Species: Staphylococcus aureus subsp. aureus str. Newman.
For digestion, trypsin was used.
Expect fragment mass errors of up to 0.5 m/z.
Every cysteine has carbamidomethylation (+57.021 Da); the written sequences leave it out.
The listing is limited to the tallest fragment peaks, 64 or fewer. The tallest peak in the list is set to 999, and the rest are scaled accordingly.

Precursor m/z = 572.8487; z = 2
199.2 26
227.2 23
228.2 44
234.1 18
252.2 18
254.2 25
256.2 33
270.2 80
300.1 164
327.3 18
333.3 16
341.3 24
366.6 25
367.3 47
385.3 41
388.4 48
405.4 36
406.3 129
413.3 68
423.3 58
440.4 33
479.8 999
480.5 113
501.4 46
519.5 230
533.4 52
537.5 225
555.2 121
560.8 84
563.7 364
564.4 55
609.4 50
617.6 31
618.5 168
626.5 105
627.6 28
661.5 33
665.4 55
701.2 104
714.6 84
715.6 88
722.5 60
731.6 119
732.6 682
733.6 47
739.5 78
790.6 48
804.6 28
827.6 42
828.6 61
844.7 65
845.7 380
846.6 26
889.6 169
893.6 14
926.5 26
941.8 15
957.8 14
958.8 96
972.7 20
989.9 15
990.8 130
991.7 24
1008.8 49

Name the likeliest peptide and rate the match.
ADLLNVLK(+8.01)DK(+8.01)
Est. probability: 0.99

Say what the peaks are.
* 252.2 = y2-H2O
* 270.2 = y2
* 300.1 = b3
* 385.3 = a4
* 388.4 = y3-H2O
* 406.3 = y3
* 413.3 = b4
* 423.3 = y7++
* 479.8 = y8++
* 501.4 = y4-H2O
* 519.5 = y4
* 537.5 = y9++
* 563.7 = p-H2O++
* 609.4 = b6-NH3
* 618.5 = y5
* 626.5 = b6
* 627.6 = b6 isotope
* 714.6 = y6-H2O
* 715.6 = y6-NH3
* 722.5 = b7-NH3
* 732.6 = y6
* 733.6 = y6 isotope
* 739.5 = b7
* 827.6 = y7-H2O
* 828.6 = y7-NH3
* 845.7 = y7
* 846.6 = y7 isotope
* 958.8 = y8
* 972.7 = b9-H2O
* 990.8 = b9
* 991.7 = b9 isotope

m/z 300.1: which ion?
That peak, m/z 300.1, is b3: the first 3 residues (ADL), charge 1+.

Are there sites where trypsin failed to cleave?
No.

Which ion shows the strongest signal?
mz=479.8; ion=y8++; description=the last 8 residues (LLNVLKDK), charge 2+